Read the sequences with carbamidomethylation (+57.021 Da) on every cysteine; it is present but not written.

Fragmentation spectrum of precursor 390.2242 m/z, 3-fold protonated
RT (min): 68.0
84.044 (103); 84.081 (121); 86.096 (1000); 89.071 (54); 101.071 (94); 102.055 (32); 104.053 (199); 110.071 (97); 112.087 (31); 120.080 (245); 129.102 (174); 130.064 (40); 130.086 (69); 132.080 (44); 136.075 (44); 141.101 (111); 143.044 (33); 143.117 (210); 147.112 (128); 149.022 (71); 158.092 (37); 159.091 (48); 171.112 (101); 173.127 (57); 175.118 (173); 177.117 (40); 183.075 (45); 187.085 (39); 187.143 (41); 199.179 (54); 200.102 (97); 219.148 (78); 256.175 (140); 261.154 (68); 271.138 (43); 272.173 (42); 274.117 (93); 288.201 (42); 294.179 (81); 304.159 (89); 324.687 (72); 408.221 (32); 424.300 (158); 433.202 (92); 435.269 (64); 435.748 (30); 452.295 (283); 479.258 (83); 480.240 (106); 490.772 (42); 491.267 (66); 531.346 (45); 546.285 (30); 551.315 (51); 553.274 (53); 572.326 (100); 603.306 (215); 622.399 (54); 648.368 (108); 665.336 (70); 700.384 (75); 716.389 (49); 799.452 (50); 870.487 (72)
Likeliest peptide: VAQAVQHFLR
Est. probability: 99%
Modified residues: none | Intensity explained: 42% | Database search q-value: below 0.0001 | Protein match: Protein farnesyltransferase subunit beta (FNTB, A0A671WHK8) | Stretches of unproven order: V1-A2
Identified fragments:
imm L/I 86.096
imm F 120.080
a2 143.117
y1 175.118
imm Q-NH3 84.044
b2 171.112
y4 572.326
imm H 110.071
imm Q 101.071
y5 700.384
y7 870.487
y8-NH3^2+ 491.267
y3 435.269
y6 799.452
internal AQA 271.138
y2 288.201
y1-NH3 158.092
imm R-NH3 112.087
y7^2+ 435.748
Probably co-isolated: RVPVLGLEER/3 at m/z 389.90, with b2 256.175, y2 304.159, y3 433.202, b4 452.295, y4 546.285, y5 603.306, b6 622.399, y6 716.389

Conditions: Organism of origin: Sparus aurata. Conditions of this sample: material: skin mucus; treatment: hypoxia. Digestion: trypsin. Instrument = Q Exactive.